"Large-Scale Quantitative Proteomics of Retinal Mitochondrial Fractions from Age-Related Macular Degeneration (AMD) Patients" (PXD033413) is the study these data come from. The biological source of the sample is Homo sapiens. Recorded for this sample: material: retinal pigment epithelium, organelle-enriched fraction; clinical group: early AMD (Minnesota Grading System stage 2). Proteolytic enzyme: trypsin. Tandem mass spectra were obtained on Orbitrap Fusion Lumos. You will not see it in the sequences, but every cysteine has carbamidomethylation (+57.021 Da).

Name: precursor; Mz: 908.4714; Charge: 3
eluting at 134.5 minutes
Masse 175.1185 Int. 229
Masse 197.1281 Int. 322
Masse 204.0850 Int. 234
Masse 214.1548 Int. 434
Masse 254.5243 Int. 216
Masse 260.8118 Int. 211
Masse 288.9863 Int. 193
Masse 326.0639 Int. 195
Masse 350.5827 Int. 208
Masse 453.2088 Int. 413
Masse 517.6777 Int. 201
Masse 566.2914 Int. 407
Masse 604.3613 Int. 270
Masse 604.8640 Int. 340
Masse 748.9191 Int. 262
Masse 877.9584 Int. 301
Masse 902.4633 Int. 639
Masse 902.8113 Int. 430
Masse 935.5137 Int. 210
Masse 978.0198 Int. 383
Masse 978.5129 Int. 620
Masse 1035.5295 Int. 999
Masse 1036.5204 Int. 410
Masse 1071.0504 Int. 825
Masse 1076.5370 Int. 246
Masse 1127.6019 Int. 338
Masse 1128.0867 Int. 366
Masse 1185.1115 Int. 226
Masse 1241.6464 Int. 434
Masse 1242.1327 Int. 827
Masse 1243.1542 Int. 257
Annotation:
175.1185  y1
214.1548  a2
453.2088  b4-NH3
566.2914  b5-NH3
604.3613  y10++
604.8640  y10++ isotope
748.9191  y13++
877.9584  y15++
902.4633  parent-H2O+++
902.8113  parent-NH3+++
978.0198  y17++
978.5129  y17++ isotope
1035.5295  y18++
1071.0504  y19++
1127.6019  y20++
1241.6464  y22++
What it could be: {"QLNNLADSIEEGTMPPELVEVIRR": "good"}
Modifications: none; Formula: C116H195N33O40S; Calculated mass: 2722.3960 Da; Mass error: -1.3 ppm; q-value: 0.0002; Measured neutral mass: 2722.392 Da; Stretches of unproven order: Q1-L2, S8-I9, G12-M14, P15-R23